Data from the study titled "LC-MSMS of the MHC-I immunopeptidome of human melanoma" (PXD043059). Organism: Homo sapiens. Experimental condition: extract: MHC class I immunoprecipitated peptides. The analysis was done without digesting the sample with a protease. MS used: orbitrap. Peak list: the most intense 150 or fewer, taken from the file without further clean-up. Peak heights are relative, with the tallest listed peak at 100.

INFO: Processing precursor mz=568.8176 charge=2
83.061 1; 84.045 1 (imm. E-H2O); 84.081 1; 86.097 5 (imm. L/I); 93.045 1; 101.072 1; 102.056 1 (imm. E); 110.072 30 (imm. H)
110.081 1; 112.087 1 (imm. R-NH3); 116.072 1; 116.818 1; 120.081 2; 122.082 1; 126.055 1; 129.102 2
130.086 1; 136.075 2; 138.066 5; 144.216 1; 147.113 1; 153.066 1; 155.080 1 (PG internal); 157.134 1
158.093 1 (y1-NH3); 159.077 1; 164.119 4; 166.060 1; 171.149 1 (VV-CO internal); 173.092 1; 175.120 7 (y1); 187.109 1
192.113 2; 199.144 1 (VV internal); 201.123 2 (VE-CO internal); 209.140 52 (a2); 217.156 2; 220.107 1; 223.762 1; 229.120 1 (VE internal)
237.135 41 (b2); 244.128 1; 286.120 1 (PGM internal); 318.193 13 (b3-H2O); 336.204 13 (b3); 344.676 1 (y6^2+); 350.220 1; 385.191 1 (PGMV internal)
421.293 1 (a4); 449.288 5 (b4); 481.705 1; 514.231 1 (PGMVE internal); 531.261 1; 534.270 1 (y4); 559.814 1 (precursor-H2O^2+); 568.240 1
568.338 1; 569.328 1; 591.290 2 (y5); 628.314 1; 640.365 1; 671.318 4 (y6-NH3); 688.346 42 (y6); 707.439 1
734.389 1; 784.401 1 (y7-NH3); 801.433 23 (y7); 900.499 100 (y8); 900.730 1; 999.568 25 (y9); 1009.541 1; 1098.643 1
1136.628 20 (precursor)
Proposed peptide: HVVLPGMVER
Match confidence: 99%
Other candidates: nothing close
Molecular formula: C50H85N15O13S | Error: +3.0 ppm | Explained intensity: 92% | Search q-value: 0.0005 | Protein's organism: Homo sapiens